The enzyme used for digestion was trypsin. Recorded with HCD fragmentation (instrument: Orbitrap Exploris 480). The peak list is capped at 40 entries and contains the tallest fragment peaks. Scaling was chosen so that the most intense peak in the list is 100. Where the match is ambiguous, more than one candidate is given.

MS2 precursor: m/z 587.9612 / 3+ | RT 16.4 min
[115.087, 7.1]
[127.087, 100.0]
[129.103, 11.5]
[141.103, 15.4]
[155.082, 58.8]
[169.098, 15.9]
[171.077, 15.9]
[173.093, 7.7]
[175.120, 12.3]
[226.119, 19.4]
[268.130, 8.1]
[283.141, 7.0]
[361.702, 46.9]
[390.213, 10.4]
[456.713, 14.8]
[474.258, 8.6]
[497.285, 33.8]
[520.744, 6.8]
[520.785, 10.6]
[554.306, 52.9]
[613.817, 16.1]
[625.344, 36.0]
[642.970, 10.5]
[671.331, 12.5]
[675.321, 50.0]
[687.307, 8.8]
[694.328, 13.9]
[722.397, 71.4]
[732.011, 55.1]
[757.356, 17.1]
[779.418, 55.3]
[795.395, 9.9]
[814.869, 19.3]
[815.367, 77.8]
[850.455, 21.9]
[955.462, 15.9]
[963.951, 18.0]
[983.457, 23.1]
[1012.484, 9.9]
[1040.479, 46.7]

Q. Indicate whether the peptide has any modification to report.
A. No reportable modification.

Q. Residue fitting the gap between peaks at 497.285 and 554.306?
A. That is a gap of 57.021, so it matches glycine (G) (residue mass 57.021).

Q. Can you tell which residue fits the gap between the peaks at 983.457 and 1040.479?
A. Subtraction gives 57.022, which matches the residue mass of glycine (G) (57.021).

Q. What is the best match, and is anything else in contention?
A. ATGDRGEAGPAGPAGPAGPR, probability 99%

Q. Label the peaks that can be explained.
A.
y1	175.12
y5	497.29
y6	554.31
y7	625.34
y8	722.40
y8^2	361.70
y9	779.42
y9^2	390.21
y10	850.46
y11^2	474.26
y18^2	795.40
b2	173.09
b7	687.31
b9	815.37
b10^2	456.71
b11	983.46
b12	1040.48
b12^2	520.74
b2-H2O	155.08
a11	955.46
a12	1012.48
internal PA-CO	141.10
internal PA	169.10
internal AGP	226.12
internal GPAG	283.14

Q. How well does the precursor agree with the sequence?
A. Since the calculated m/z is 587.9591, the error works out to +3.6 ppm.